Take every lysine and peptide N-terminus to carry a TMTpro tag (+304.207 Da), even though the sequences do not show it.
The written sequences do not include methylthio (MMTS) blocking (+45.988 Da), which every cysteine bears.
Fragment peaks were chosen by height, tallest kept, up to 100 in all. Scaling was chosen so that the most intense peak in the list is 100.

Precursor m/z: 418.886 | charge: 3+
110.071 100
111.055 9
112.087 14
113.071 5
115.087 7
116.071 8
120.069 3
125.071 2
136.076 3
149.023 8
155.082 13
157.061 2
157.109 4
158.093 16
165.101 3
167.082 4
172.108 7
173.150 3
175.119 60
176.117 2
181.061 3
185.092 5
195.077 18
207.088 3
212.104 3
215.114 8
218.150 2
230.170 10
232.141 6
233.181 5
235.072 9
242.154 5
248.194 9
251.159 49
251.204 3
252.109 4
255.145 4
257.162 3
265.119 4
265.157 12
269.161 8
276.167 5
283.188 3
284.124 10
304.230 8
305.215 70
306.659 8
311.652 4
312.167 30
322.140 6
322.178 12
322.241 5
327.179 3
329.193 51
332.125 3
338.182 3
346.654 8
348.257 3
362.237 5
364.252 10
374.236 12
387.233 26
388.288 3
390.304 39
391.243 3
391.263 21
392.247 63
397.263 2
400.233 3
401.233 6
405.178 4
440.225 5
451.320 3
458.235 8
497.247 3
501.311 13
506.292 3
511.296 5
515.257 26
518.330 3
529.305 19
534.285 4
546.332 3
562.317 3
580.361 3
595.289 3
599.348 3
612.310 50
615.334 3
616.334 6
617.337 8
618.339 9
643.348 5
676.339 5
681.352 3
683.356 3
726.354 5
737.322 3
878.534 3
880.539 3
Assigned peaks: {"imm. H": 110.071, "imm. R-NH3": 112.087, "PG internal": 155.082, "y1-H2O": 157.109, "y1-NH3": 158.093, "y3++": 165.101, "y1": 175.119, "NP internal": 212.104, "y2-NH3": 215.114, "y2": 232.141, "HN internal": 252.109, "b2++": 265.157, "PGE internal": 284.124, "cleaved tag": 305.215, "y6++": 306.659, "y3-NH3": 312.167, "b3++": 322.178, "y3": 329.193, "a1": 364.252, "b1": 392.247, "y4-H2O": 440.225, "y4": 458.235, "y5-H2O": 497.247, "a2": 501.311, "b2-H2O": 511.296, "y5": 515.257, "b2": 529.305, "y6-NH3": 595.289, "y6": 612.310, "b3": 643.348, "y7": 726.354}
Best hit: SHNPGEPGR (confidence 99%)
Mods: only the fixed ones
Molecular formula: C46[13C]7H84N16[15N]2O17
Monoisotopic mass: 1253.6437 Da
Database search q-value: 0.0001
Protein: Specifically androgen-regulated gene protein (SARG, Q9BW04)
Organism: Homo sapiens
Measured neutral mass: 1253.636 Da
Peptide ends: one end was not made by the enzyme

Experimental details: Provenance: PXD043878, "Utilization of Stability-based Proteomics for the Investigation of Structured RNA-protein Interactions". The sample under study is from Homo sapiens. Sample details: strain: LNCaP; material: nuclear lysate. The protease used was trypsin. How were the spectra acquired? On Orbitrap Exploris 480, using HCD.